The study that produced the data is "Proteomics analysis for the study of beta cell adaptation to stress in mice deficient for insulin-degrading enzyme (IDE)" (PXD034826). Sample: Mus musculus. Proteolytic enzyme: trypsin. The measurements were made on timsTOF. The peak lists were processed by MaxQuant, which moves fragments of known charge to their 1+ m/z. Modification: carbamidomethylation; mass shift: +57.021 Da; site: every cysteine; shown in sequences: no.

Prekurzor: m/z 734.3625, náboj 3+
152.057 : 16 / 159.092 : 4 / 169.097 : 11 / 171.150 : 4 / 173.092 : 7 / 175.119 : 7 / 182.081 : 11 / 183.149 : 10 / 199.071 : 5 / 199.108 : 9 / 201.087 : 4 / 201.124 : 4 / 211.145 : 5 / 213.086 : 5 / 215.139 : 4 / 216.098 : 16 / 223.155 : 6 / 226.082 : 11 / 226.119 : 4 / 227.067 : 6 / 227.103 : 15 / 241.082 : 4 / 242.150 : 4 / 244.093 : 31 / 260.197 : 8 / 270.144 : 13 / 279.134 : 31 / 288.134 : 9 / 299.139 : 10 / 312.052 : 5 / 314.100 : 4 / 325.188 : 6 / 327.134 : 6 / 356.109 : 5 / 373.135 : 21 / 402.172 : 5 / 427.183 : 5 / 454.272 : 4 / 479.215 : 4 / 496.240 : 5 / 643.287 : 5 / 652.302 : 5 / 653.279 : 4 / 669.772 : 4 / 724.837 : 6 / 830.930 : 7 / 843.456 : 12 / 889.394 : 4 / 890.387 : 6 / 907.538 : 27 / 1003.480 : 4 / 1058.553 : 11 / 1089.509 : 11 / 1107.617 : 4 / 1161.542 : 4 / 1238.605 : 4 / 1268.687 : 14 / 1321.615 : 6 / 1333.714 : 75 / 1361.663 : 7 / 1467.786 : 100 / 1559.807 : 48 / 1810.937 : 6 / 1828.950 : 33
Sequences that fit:
1. NEEPATPEPEAEPPRAPELK: 0.90
Mods: none
Matched intensity: 50%
Bonds covered: 8 of 19
Protein: Thioredoxin domain-containing protein 5 (Txndc5, Q91W90)
Position in protein: 155-174
Cleavage: one end was not made by the enzyme
Peak annotations: [(169.097, "int. PA"), (173.092, "int. AT"), (199.108, "int. TP"), (201.087, "int. EA"), (216.098, "a2"), (226.082, "b2-H2O"), (227.067, "b2-NH3"), (227.103, "int. EP"), (244.093, "b2"), (260.197, "y2"), (270.144, "int. PAT"), (356.109, "b3-NH3"), (373.135, "b3"), (427.183, "int. EEPA"), (454.272, "y8^2"), (496.240, "int. PATPE"), (653.279, "int. PEPEAE"), (830.930, "y15^2"), (907.538, "y8"), (1107.617, "y10"), (1333.714, "y12"), (1559.807, "y14"), (1810.937, "y17-H2O"), (1828.950, "y17")]